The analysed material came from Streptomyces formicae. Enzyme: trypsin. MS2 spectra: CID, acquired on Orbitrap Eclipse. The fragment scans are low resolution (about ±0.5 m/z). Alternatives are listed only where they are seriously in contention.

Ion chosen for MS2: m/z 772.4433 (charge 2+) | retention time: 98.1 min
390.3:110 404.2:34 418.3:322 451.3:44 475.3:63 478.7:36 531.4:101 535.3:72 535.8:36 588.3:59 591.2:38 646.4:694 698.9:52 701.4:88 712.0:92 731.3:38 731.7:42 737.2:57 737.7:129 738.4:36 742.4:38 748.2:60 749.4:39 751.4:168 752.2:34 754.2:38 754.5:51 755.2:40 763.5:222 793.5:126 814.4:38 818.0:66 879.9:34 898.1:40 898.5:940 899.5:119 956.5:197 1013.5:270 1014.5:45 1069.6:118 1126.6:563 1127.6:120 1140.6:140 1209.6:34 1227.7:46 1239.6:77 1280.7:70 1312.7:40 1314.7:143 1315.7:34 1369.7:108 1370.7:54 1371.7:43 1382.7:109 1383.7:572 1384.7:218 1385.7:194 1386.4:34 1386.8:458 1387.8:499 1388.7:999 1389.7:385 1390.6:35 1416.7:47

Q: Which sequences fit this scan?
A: (+304.21)-LLDFYLASAAR (confidence 99%)

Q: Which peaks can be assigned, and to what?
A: a1 390.3, y4 404.2, b1 418.3, y5 475.3, b2 531.4, y6 588.3, b3 646.4, y7 751.4, precursor-H2O(2+) 763.5, b4 793.5, y8 898.5, y8 M+1 899.5, b5 956.5, y9 1013.5, y9 M+1 1014.5, b6 1069.6, y10 1126.6, y10 M+1 1127.6, b7 1140.6, b8-H2O 1209.6, b8 1227.7, b9-H2O 1280.7, b10 1369.7, b10 M+1 1370.7

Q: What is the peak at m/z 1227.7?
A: The ion observed at m/z 1227.7 is b8. It represents the first 8 residues (LLDFYLAS), charge 1+.

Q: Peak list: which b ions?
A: b1, b2, b3, b4, b5, b6, b7, b8 and b10.

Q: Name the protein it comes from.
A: OmpR/PhoB-type domain-containing protein (KY5_3514, A0A291QA76), residues 633 to 643.

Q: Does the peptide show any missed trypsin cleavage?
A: No missed cleavages.